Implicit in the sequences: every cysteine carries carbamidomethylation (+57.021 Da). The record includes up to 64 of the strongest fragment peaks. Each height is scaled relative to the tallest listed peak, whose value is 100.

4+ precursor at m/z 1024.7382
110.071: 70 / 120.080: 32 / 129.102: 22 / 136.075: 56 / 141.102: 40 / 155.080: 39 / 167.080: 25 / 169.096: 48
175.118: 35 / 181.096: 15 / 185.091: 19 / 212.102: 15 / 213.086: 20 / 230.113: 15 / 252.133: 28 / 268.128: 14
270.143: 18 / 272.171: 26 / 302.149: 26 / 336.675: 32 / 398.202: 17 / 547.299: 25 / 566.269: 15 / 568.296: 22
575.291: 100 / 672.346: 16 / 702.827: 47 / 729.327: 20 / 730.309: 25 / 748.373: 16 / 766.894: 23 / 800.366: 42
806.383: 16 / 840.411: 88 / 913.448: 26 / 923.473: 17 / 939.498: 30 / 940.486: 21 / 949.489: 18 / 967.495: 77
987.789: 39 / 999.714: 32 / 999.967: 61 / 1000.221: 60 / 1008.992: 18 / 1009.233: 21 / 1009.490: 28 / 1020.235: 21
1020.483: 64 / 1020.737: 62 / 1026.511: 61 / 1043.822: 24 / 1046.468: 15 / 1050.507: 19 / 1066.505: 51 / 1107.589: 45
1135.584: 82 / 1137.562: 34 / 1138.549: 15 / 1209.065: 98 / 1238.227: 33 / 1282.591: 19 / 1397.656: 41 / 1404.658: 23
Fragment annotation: 175.118 is y_1 | 566.269 is y_4 | 729.327 is y_5 | 800.366 is y_6 | 913.448 is y_7 | 1050.507 is y_8 | 1397.656 is y_11 | 1066.505 is y_18^2 | 1209.065 is y_21^2 | 806.383 is y_21^3 | 1282.591 is y_22^2 | 987.789 is y_26^3 | 1043.822 is y_28^3 | 575.291 is b_5 | 672.346 is b_6 | 336.675 is b_6^2 | 967.495 is b_9 | 1135.584 is b_11 | 568.296 is b_11^2 | 766.894 is b_15^2 | 840.411 is b_16^2 | 949.489 is b_9-H2O | 547.299 is a_5 | 939.498 is a_9 | 1107.589 is a_11 | 1020.235 is precursor-H2O^4 | 1020.483 is precursor-NH3^4 | 141.102 is int AP-CO | 155.080 is int PG | 167.080 is int PS-H2O | 169.096 is int AP | 185.091 is int PS | 212.102 is int NP | 230.113 is int TQ | 252.133 is int TPA-H2O | 270.143 is int TPA | 302.149 is int PGF | 398.202 is int PATQ | 110.071 is imm. H | 120.080 is imm. F | 136.075 is imm. Y | 1020.737 is precursor-NH3^4 13C
Putative peptide: RPSYAPPPTPAPATQM[+15.9949]PSTPGFVGYNPYSHLAYNNYR
Reliability: 90%
Calculated mass: 4094.9374 Da
Bond coverage: 14 of 36
From protein: SWI/SNF-related matrix-associated actin-dependent regulator of chromatin subfamily E member 1 (SMARCE1, Q969G3)
Location: 4-40
Organism: Homo sapiens
Measured neutral mass: 4094.924 Da
Order not fixed by the main ion series: R1-A5, P7-T9, P10-A11, P12-Q15, P17-T19, P20-N26, P27-S29, N34-Y36

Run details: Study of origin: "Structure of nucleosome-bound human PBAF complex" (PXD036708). organism=Homo sapiens. Sample conditions: strain: Expi293F; material: purified recombinant PBAF complex bound to acetylated nucleosome; treatment: DSS cross-linking with ADP-BeF3. The digesting enzyme was trypsin. Instrument: Q Exactive, HCD.